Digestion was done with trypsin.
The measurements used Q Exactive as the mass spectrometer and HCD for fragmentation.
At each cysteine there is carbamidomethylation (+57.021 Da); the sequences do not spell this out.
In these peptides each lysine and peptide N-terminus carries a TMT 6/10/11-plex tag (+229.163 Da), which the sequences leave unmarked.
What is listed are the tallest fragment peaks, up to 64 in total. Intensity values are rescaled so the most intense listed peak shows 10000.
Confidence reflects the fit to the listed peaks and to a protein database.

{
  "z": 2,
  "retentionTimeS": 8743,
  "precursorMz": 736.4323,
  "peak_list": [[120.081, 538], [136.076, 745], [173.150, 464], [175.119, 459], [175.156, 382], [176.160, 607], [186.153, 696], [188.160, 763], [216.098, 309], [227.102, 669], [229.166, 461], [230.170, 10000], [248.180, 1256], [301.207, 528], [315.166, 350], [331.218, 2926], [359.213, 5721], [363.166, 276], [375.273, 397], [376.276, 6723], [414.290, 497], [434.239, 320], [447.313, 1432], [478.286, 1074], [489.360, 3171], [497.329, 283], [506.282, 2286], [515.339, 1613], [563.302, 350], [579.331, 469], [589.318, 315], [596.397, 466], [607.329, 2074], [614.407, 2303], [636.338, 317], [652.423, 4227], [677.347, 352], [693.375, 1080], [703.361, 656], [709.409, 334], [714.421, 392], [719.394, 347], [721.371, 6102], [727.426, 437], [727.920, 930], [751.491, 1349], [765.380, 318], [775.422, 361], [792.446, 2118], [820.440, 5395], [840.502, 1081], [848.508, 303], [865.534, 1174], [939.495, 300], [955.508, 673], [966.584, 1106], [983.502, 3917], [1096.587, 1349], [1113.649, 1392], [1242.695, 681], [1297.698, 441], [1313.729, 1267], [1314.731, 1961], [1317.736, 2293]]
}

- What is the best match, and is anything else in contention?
  EFTNVYIK
Match confidence: 99%

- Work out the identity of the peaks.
  y1	376.276
y2	489.360
y3	652.423
y4	751.491
y5	865.534
y6	966.584
y7	1113.649
b1	359.213
b2	506.282
b3	607.329
b4	721.371
b5	820.440
b6	983.502
b7	1096.587
y5-NH3	848.508
b3-H2O	589.318
b4-H2O	703.361
a1	331.218
a2	478.286
a3	579.331
a4	693.375
a5	792.446
a6	955.508
parent-H2O++	727.426
parent-NH3++	727.920
internal TN	216.098
internal TNV	315.166
internal FTN	363.166
F immonium	120.081
Y immonium	136.076
intact tag	230.170